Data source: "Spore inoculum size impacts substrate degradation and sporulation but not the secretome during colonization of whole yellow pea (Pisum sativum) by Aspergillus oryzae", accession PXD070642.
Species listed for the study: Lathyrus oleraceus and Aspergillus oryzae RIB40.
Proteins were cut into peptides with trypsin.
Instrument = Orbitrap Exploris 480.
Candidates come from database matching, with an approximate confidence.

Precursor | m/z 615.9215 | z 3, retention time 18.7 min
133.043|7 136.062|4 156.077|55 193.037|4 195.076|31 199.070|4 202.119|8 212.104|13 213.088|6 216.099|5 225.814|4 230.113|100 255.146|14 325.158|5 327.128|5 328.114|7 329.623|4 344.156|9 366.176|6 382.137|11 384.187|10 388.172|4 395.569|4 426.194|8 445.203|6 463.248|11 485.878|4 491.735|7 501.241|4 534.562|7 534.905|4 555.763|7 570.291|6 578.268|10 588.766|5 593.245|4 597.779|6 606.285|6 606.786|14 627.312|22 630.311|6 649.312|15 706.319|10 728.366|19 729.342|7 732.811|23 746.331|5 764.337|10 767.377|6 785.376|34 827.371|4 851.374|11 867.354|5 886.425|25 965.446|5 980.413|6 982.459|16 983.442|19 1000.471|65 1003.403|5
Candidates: {"DEHPNLC[Carbamidomethyl]ESDADC[Carbamidomethyl]RK": 0.99}
Molecular formula: C71H112N24O30S2
Monoisotopic mass: 1844.7418 Da
Mass error: +0.5 ppm
Explained intensity: 19%
Bonds covered: 9 of 14
Termini: one end was not made by the enzyme
Marked peaks:
133.043	imm. C(cam)
325.158	y5++
382.137	b3
426.194	y7++
463.248	y3
534.562	y13+++
578.268	y4
649.312	y5
706.319	b6
732.811	y12++
746.331	y6-H2O
764.337	y6
851.374	y7
980.413	y8